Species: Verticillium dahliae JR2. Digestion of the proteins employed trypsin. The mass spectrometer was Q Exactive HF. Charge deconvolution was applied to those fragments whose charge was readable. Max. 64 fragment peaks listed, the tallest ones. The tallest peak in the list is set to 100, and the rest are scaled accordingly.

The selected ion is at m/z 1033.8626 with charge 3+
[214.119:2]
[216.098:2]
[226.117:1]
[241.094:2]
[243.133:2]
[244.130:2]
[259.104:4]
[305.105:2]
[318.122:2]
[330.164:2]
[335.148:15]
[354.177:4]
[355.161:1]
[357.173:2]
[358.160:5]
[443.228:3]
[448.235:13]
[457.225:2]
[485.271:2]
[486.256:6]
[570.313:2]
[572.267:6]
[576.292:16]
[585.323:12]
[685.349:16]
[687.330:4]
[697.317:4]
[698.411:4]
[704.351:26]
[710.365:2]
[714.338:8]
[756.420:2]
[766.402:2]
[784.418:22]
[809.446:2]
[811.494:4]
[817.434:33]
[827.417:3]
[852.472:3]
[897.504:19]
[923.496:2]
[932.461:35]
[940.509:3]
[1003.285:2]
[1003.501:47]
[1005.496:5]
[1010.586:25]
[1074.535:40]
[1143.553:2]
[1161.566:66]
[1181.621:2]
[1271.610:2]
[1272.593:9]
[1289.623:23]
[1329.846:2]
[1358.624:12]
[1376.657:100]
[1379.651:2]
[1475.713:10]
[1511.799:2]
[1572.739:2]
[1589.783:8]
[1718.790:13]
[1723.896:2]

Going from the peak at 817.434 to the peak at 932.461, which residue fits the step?
Observed 115.027, residue mass 115.027, matched to aspartate (D).

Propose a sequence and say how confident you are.
- AQKDELVLLGNSLENVSQSAADIQQIC[+57.0215]R - confident

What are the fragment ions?
internal-NV = 214.119, internal-SQ = 216.098, internal-GNS-H2O = 241.094, internal-EL = 243.133, internal-KD = 244.130, internal-GNS = 259.104, y2-NH3 = 318.122, internal-SLE = 330.164, y2 = 335.148, internal-DEL = 358.160, b4 = 443.228, y3 = 448.235, internal-DELV = 457.225, internal-KDEL = 486.256, b5 = 572.267, y4 = 576.292, b6 = 685.349, y5-NH3 = 687.330, y5 = 704.351, a7 = 756.420, b7-H2O = 766.402, b7 = 784.418, y6 = 817.434, b8 = 897.504, y7 = 932.461, y8 = 1003.501, b9 = 1010.586, y9 = 1074.535, y10-H2O = 1143.553, y10 = 1161.566, y11-H2O = 1271.610, y11-NH3 = 1272.593, y11 = 1289.623, y12 = 1376.657, y13 = 1475.713, y14-NH3 = 1572.739, y14 = 1589.783

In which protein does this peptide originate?
Large ribosomal subunit protein uL6 alpha-beta domain-containing protein (BJF96_g2285, A0A2J8ETP8), residues 141 to 168.